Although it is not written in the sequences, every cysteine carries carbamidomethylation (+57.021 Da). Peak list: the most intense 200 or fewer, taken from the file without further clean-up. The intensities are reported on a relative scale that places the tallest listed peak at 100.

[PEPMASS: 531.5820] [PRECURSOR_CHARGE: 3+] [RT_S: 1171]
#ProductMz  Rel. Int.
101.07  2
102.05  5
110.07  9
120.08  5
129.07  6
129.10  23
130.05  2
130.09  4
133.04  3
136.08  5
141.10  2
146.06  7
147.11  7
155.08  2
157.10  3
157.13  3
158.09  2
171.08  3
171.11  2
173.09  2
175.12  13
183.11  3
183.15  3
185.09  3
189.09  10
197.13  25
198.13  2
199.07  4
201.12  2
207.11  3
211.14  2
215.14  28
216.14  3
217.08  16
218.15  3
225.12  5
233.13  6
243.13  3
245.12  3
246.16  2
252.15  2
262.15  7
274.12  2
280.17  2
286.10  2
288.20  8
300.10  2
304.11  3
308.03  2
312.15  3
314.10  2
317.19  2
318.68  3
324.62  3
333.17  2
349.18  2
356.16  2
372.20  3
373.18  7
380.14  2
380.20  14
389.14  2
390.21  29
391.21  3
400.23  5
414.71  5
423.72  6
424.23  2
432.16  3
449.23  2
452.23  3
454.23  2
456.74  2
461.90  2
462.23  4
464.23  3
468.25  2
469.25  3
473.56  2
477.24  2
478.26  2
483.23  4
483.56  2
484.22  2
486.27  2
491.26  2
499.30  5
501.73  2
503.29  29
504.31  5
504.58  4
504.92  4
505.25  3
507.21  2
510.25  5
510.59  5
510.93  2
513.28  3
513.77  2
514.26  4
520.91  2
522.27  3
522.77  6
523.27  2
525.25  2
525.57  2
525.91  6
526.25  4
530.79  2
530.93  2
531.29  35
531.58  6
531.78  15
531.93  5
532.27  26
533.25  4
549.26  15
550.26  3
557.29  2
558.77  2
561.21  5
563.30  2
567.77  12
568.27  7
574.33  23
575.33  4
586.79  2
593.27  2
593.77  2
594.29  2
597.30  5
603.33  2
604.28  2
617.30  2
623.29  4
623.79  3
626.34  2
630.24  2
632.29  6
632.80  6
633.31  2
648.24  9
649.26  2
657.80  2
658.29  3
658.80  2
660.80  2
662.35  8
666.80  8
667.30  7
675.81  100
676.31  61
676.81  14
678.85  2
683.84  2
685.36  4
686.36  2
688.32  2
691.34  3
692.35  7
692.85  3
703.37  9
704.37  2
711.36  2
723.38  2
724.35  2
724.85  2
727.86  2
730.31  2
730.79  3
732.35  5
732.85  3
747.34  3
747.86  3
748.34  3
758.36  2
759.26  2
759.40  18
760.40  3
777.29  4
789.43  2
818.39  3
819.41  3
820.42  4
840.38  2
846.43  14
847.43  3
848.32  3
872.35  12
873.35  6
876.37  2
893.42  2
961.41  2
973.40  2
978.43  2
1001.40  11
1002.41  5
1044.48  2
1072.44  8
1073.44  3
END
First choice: EISERCDEALQSR 0.99
Formula: C62H105N21O26S; Theoretical neutral mass: 1591.7260 Da; Error: -1.2 ppm; Cleavages seen: 12 of 12; Observed mass: 1591.724 Da
Fragment annotation: 175.12 (y1 +R), 262.15 (y2 +S), 390.21 (y3 +Q), 503.29 (y4 +L), 252.15 (y4++), 574.33 (y5 +A), 703.37 (y6 +E), 818.39 (y7 +D), 978.43 (y8 +C), 567.77 (y9++ +R), 632.29 (y10++ +E), 675.81 (y11++ +S), 732.35 (y12++ +I), 243.13 (b2 +EI), 158.09 (y1-NH3), 245.12 (y2-NH3), 372.20 (y3-H2O), 373.18 (y3-NH3), 486.27 (y4-NH3), 685.36 (y6-H2O), 961.41 (y8-NH3), 558.77 (y9-H2O++), 623.29 (y10-H2O++), 666.80 (y11-H2O++), 225.12 (b2-H2O), 312.15 (b3-H2O), 597.30 (b5-H2O), 872.35 (b7-H2O), 1001.40 (b8-H2O), 1072.44 (b9-H2O), 102.05 (a1), 215.14 (a2), 525.91 (p-NH3+++), 531.58 (p+++), 183.11 (IS-H2O internal), 189.09 (SE-CO internal), 199.07 (SE-H2O internal), 201.12 (IS internal), 217.08 (SE internal), 561.21 (ERCD internal), 101.07 (imm(Q)), 133.04 (imm(C(cam))), 216.14 (a2 isotope), 391.21 (y3 isotope), 526.25 (p-NH3+++ isotope), 568.27 (y9++ isotope), 575.33 (y5 isotope), 623.79 (y10-H2O++ isotope), 632.80 (y10++ isotope), 667.30 (y11-H2O++ isotope), 676.31 (y11++ isotope), 676.81 (y11++ 2nd isotope), 686.36 (y6-H2O isotope), 704.37 (y6 isotope), 732.85 (y12++ isotope), 873.35 (b7-H2O isotope), 1002.41 (b8-H2O isotope), 1073.44 (b9-H2O isotope)

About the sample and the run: Sample details: run type: standard. Method used for fragmentation: HCD. Material: synthetic peptides.